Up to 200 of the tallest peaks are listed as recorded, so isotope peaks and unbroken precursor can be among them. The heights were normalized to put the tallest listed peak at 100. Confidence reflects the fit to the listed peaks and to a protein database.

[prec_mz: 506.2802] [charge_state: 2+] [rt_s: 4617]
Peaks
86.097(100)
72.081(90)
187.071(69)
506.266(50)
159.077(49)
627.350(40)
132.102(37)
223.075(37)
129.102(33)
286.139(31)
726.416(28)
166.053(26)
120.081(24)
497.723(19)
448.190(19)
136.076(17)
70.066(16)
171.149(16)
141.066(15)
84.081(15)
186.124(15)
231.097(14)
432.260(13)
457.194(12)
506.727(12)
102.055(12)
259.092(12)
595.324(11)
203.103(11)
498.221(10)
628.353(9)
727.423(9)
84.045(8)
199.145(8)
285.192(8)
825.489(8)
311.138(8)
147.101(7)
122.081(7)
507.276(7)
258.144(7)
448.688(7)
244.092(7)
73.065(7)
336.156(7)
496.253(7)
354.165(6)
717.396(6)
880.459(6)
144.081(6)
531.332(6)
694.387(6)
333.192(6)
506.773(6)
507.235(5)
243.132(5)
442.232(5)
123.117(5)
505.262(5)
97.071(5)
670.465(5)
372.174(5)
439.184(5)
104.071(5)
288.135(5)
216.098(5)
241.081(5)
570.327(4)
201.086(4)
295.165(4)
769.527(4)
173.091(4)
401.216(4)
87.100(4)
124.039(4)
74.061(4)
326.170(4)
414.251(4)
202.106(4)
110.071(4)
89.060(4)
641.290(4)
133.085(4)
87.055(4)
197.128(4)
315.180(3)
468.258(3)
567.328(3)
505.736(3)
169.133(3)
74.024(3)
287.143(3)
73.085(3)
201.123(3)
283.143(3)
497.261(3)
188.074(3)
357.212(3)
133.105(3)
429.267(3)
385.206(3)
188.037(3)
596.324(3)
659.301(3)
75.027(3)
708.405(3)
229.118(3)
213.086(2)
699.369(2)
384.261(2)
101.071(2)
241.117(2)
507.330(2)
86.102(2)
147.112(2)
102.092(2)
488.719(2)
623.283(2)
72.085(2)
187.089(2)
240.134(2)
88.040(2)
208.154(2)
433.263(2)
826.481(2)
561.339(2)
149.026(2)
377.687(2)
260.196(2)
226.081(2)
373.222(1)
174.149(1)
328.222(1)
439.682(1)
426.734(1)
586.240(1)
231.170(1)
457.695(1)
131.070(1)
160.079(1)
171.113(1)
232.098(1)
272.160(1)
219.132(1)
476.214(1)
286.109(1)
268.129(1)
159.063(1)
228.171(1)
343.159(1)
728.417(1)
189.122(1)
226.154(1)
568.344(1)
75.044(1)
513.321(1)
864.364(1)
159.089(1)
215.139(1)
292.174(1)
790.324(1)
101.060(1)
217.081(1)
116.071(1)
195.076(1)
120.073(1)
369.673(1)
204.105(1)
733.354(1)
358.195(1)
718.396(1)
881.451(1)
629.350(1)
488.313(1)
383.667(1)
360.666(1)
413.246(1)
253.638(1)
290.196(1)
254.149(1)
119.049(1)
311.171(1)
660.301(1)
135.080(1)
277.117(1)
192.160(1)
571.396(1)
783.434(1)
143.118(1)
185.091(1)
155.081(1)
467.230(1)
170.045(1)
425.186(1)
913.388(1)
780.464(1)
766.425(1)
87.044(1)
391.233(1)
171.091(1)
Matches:
1. GEVVGKFYL	almost certain, 99%
PTMs: none
Molecular formula: C49H74N10O13
Mass error: +2.1 ppm
Share of listed intensity explained: 52%
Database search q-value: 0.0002
Order taken from the database: G1-E2
What each peak is:
132.10,y1+
295.17,y2+
627.35,y5+
726.42,y6+
825.49,y7+
413.25,y7++
187.07,b2+
286.14,b3+
385.21,b4+
442.23,b5+
570.33,b6+
717.40,b7+
880.46,b8+
268.13,b3-H2O+
159.08,a2+
258.14,a3+
357.21,a4+
171.15,VV-CO internal
186.12,GK internal
199.15,VV internal
201.12,EV-CO internal
229.12,EV internal
283.14,FY-CO internal
285.19,VGK internal
311.14,FY internal
333.19,GKF internal
384.26,VVGK internal
432.26,VGKF internal
496.25,GKFY internal
72.08,imm(V)
84.05,imm(E-H2O)
84.08,imm(K-NH3)
86.10,imm(L/I)
102.06,imm(E)
120.08,imm(F)
136.08,imm(Y)
73.09,imm(V) isotope
133.11,y1+ isotope
160.08,a2+ isotope
188.07,b2+ isotope
287.14,b3+ isotope
433.26,VGKF internal isotope
497.26,GKFY internal isotope
628.35,y5+ isotope
718.40,b7+ isotope
727.42,y6+ isotope

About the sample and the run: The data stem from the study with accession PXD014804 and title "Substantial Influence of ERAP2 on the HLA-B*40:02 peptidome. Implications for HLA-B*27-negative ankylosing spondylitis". Species sampled: Homo sapiens. Conditions of this sample: strain: HMy2.C1R transfected with HLA-B*40:02; material: B lymphoblastoid cells; extract: HLA class I-bound peptides (W6/32 immunoaffinity, acid elution). The peptides were not produced by a protease digestion step. Setup: Q Exactive, HCD.